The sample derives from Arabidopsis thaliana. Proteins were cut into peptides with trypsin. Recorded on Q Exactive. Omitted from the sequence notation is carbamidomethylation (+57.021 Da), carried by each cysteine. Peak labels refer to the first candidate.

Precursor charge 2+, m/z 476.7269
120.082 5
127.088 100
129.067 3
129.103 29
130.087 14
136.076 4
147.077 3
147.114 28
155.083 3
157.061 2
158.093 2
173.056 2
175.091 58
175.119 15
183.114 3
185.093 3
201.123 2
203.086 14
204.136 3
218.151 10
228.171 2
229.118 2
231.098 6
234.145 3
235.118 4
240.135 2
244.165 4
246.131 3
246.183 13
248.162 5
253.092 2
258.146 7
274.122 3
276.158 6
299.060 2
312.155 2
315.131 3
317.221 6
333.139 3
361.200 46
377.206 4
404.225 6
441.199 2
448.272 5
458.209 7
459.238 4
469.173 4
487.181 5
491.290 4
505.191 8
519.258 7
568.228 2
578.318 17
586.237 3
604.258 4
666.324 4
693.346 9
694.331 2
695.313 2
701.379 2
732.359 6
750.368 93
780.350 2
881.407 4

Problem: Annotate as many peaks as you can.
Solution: y8 = 750.368; a2 = 175.091; y1-H2O = 129.103; y1 = 147.114; y6 = 578.318; y1-NH3 = 130.087; b2 = 203.086; y2 = 246.183; y7 = 693.346; internal SAV = 258.146; y3 = 317.221; y8-H2O = 732.359; y9 = 881.407; y5 = 491.290; internal SAV-H2O = 240.135; internal GD = 173.056; y2-H2O = 228.171

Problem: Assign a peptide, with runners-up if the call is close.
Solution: AMGDSSSAVK
Match probability: 0.99

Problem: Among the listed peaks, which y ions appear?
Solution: y1, y2, y3, y5, y6, y7, y8 and y9.

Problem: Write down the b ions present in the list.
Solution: b2.

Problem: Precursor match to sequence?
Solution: The calculated m/z is 476.7238, so the error is +6.4 ppm.

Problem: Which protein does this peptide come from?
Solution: Protein NCA1 (NCA1, Q9M2V1), residues 259 to 268 (not unique: other genes encoding it, 2).